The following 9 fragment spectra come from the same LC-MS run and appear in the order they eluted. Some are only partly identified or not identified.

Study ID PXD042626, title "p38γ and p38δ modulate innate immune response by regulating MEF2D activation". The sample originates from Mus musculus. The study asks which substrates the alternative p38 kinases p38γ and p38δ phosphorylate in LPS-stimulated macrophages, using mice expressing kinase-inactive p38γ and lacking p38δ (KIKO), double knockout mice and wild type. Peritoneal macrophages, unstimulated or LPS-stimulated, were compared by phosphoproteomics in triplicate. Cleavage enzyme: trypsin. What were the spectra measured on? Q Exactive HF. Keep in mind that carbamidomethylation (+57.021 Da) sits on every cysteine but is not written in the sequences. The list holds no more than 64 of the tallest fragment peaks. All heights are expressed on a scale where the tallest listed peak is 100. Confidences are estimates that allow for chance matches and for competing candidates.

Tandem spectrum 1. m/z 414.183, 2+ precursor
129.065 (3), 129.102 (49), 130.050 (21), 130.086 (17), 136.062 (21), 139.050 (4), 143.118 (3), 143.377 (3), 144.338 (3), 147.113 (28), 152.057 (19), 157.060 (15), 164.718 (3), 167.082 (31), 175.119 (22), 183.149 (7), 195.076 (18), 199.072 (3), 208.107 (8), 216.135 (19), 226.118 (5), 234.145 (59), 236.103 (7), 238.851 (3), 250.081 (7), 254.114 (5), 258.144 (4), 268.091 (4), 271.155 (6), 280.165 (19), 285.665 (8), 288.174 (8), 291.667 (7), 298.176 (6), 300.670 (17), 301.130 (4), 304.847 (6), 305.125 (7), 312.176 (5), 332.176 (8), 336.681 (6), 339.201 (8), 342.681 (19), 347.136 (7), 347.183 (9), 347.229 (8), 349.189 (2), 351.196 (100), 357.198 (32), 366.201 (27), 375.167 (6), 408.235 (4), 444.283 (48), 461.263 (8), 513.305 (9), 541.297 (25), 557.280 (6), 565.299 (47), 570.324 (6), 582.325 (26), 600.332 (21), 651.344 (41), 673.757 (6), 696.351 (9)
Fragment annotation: y1 +K = 147.11 | y2 +S = 234.15 | y3 +L = 347.23 | y4 +P = 444.28 | b1 +[+42.0106]-S = 130.05 | y1-H2O = 129.10 | y1-NH3 = 130.09 | y2-H2O = 216.14 | y5-H3PO4 = 513.31 | y6-H3PO4 = 600.33 | y6-H3PO4++ = 300.67 | b2-H2O = 199.07 | internal PLS-H2O = 280.17 | internal PLS = 298.18
Sequence: [+42.0106]-SSS[+79.9663]PLSK (0.85); [+42.0106]-SS[+79.9663]SPLSK (0.10)
Order not shown by the fragments: S2-S3

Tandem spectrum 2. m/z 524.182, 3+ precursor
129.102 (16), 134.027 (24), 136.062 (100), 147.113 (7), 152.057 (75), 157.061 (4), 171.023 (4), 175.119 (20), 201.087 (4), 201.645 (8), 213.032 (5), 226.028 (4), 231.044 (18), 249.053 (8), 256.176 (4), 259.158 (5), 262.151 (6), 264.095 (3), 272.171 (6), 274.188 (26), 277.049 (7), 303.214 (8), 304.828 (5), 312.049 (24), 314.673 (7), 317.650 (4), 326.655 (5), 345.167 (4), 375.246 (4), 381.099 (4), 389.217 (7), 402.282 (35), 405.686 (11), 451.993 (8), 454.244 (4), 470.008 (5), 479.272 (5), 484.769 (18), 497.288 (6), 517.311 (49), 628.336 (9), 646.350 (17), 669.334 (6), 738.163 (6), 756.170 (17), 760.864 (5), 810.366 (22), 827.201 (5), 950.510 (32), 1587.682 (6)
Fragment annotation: none
Sequence: none found

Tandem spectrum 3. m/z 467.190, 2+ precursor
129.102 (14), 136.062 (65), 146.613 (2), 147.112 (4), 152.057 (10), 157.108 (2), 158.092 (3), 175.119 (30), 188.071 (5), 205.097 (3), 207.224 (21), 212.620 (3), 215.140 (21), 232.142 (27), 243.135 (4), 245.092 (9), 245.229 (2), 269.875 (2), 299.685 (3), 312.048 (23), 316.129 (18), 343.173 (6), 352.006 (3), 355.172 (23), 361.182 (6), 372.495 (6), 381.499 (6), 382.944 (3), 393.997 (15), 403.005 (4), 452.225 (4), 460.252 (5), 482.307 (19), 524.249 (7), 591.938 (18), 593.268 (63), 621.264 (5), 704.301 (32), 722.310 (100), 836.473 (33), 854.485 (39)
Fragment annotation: y1 +R = 175.12 | y2 +G = 232.14 | y3 +E = 361.18 | y4 +Y = 524.25 | b2 +IE = 243.14 | y1-H2O = 157.11 | y1-NH3 = 158.09 | y3-H2O = 343.17 | y5-H3PO4 = 593.27 | y6-H3PO4 = 722.31 | a2 = 215.14
Sequence: IES[+79.9663]YEGR (0.95)
Order not shown by the fragments: I1-E2

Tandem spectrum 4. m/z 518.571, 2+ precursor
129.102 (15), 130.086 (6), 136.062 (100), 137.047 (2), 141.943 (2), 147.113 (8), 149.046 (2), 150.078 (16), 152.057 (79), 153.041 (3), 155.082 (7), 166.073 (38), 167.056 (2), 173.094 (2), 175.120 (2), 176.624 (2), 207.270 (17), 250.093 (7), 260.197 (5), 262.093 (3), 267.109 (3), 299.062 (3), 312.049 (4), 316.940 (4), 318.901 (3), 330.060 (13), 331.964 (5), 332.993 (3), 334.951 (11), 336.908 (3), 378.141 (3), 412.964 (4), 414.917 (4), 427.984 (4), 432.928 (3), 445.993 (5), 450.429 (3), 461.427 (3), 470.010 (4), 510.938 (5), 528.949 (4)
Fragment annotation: none
Sequence: no reliable match

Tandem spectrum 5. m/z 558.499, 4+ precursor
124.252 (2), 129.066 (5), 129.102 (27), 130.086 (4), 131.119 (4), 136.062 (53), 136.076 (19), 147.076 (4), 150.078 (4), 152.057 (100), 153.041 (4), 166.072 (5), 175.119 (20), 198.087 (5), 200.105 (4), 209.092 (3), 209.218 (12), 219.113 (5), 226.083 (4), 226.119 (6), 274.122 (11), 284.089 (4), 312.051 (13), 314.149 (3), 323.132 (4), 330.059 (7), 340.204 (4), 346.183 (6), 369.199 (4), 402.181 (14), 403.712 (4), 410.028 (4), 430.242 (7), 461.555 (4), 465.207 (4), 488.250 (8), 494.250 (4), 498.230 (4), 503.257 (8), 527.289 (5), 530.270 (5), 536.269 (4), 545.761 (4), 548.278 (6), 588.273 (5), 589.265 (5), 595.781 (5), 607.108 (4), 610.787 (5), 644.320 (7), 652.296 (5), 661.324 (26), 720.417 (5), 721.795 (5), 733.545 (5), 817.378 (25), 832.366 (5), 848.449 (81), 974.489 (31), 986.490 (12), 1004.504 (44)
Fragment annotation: y1 +R = 175.12 | y3 +HG = 369.20 | y7 = 848.45 | b2 +LC = 274.12 | b3 +Q = 402.18 | y9-H3PO4 = 1004.50 | y11-H3PO4++ = 610.79
Sequence: LCQPQNATTDSS[+79.9663]PPREHGR (0.65); LCQPQNATTDS[+79.9663]SPPREHGR (0.10); something unlisted (0.25)

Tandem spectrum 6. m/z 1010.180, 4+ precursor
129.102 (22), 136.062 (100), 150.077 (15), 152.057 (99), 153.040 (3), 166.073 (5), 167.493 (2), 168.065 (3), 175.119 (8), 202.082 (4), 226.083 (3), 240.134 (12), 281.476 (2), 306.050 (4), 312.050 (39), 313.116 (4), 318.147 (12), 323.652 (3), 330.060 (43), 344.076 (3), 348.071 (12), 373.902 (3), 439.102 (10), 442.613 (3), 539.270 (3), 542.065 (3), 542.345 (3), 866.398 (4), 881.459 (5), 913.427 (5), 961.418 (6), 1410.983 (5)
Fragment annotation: none
Sequence: unidentified

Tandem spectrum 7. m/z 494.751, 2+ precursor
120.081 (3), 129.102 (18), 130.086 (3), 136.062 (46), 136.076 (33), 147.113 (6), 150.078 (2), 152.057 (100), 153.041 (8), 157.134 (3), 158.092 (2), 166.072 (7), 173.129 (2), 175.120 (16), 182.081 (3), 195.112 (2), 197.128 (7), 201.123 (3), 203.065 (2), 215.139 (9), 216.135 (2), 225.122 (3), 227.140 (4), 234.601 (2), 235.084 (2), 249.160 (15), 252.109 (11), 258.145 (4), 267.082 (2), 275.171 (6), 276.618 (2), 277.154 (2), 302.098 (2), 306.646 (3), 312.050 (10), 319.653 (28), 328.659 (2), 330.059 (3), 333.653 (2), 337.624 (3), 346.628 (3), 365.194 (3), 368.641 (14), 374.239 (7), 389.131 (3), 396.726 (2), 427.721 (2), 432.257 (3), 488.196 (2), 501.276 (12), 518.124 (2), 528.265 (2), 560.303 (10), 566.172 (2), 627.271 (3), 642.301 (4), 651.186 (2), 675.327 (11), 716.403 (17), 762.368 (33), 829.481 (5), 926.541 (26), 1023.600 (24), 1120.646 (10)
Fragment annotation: y1 +K = 147.11 | y2 +Q = 275.17 | y3 +V = 374.24 | y5 +AD = 560.30 | y6 +D = 675.33 | y7 +S = 762.37 | b2 +[+42.0106]-AL = 227.14 | y1-H2O = 129.10 | y1-NH3 = 130.09 | y2-NH3 = 258.15
Sequence: [+42.0106]-ALSDADVQK (0.90)
Order not shown by the fragments: A1-L2, A5-D6

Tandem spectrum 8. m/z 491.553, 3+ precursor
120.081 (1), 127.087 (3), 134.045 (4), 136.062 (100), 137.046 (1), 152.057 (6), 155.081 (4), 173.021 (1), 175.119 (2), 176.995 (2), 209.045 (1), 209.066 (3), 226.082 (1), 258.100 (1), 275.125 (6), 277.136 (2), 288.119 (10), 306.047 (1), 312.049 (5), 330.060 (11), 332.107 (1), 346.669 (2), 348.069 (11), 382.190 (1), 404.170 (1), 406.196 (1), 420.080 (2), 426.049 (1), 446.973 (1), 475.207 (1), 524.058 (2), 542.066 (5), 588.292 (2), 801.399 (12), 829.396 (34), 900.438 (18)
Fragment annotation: none
Sequence: no peptide assigned

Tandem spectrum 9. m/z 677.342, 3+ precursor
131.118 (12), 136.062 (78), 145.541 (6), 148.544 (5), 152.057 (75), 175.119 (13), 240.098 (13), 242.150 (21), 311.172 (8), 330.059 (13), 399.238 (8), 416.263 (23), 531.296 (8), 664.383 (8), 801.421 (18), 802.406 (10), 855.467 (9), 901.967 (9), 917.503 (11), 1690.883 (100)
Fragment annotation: y1 +R = 175.12 | y3 +LQ = 416.26 | y4 +D = 531.30 | y7 +AQA = 801.42 | b2 +LQ = 242.15 | y3-NH3 = 399.24 | y15-H3PO4 = 1690.88
Sequence: LQLERPVS[+79.9663]PEAQADLQR (0.90)
Order not shown by the fragments: L1-Q2, L3-E10, A11-A13, L15-Q16